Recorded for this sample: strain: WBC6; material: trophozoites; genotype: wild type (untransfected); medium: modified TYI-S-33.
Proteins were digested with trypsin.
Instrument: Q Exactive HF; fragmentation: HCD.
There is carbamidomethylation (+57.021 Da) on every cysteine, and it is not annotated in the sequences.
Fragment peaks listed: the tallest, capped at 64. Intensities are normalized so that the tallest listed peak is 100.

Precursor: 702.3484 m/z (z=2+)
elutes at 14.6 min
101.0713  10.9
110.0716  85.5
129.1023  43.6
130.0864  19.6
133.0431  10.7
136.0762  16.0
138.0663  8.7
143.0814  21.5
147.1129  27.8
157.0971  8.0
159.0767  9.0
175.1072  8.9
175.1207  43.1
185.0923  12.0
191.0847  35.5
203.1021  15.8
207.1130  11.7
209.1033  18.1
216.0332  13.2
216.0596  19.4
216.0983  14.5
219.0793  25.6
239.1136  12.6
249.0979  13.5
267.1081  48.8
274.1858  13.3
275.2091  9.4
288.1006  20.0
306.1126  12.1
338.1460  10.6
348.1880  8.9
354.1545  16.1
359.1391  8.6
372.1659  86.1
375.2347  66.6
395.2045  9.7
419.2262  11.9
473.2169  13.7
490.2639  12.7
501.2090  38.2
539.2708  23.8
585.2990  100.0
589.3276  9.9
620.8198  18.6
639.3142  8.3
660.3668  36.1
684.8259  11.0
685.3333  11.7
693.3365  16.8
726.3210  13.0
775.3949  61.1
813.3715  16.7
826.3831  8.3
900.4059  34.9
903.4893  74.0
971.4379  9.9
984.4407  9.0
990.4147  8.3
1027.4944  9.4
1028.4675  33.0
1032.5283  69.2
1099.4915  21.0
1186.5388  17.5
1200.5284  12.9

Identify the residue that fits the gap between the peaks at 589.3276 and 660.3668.
With a residue mass of 71.0371, alanine (A) matches the gap of 71.0392.

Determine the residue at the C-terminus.
It is arginine (R).

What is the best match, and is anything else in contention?
YAHEKDAVDTVR, 99%

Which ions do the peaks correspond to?
110.0716 [immonium H], 136.0762 [immonium Y], 175.1207 [y1], 207.1130 [a2], 209.1033 [internal AH], 239.1136 [internal HE-CO], 249.0979 [internal HE-H2O], 267.1081 [internal HE], 274.1858 [y2], 338.1460 [internal AHE], 354.1545 [b3-H2O], 372.1659 [b3], 375.2347 [y3], 395.2045 [internal HEK], 473.2169 [a4], 490.2639 [y4], 501.2090 [b4], 585.2990 [y10(2+)], 589.3276 [y5], 620.8198 [y11(2+)], 660.3668 [y6], 693.3365 [p-H2O(2+)], 726.3210 [b6-H2O], 775.3949 [y7], 903.4893 [y8], 1032.5283 [y9]
Apparently also in the isolation window: SMSAGASSSGYANSK, 2+, precursor 702.81. Ions: 147.1129 [y1], 219.0793 [b2], 306.1126 [b3], 348.1880 [y3], 419.2262 [y4], 639.3142 [y6], 813.3715 [y8], 900.4059 [y9], 971.4379 [y10], 1028.4675 [y11], 1186.5388 [y13]